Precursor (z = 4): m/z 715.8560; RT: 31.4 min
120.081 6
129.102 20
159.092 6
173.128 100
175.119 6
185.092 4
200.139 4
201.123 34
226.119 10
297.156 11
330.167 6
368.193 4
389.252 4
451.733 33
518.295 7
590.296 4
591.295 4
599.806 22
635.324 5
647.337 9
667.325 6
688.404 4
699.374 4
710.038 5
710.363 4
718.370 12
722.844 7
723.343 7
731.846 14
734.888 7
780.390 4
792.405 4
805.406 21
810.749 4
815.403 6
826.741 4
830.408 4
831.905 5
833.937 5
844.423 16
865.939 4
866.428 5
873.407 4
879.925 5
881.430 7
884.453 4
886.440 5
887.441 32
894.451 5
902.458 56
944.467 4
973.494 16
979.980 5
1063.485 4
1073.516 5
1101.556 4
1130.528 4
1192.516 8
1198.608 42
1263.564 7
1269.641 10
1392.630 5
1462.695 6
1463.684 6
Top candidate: SLETGRWGWGFDAKAPQAPSAEEITR - 99%
PTMs: none | Molecular formula: C127H190N36O40 | Calculated mass: 2859.3940 Da | Mass error: +0.3 ppm | Cleavages seen: 20 of 25 | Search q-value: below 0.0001 | Protein's organism: Akkermansia muciniphila | Observed mass: 2859.395 Da | Order not shown by the fragments: S1-L2, T4-W7, I24-T25
Ions assigned:
120.081 → Imm-F
159.092 → Imm-W
173.128 → a2
175.119 → y1
185.092 → int. PS
200.139 → int. AK
201.123 → b2
226.119 → int. PQ
297.156 → int. APQ
330.167 → b3
368.193 → int. APQA
389.252 → y3
451.733 → y8 2+
518.295 → y4
591.295 → y11-NH3 2+
599.806 → y11 2+
635.324 → y12 2+
647.337 → y5
699.374 → y13 2+
718.370 → y6
723.343 → b13-H2O 2+
734.888 → y14 2+
792.405 → y15 2+
805.406 → y7
830.408 → b7
831.905 → b15 2+
844.423 → y23 3+
865.939 → y16 2+
884.453 → y8-H2O
887.441 → b8
894.451 → y17 2+
902.458 → y8
944.467 → b17 2+
973.494 → y9
979.980 → b18 2+
1073.516 → b9
1101.556 → y10
1130.528 → b10
1198.608 → y11
1269.641 → y12
1392.630 → b12
1463.684 → b13

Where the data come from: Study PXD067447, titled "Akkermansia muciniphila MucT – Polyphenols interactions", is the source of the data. Derived from Akkermansia muciniphila ATCC BAA-835. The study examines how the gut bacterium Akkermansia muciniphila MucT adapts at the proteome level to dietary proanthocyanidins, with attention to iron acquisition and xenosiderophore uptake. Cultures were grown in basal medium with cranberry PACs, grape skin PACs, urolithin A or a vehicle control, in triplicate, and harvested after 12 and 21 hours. Sample details: strain: MucT (ATCC BAA-835); material: cells; medium: basal medium; treatment: vehicle control; time: 12 h. The peptides result from digestion with trypsin. Acquired on Orbitrap Exploris 480 with HCD.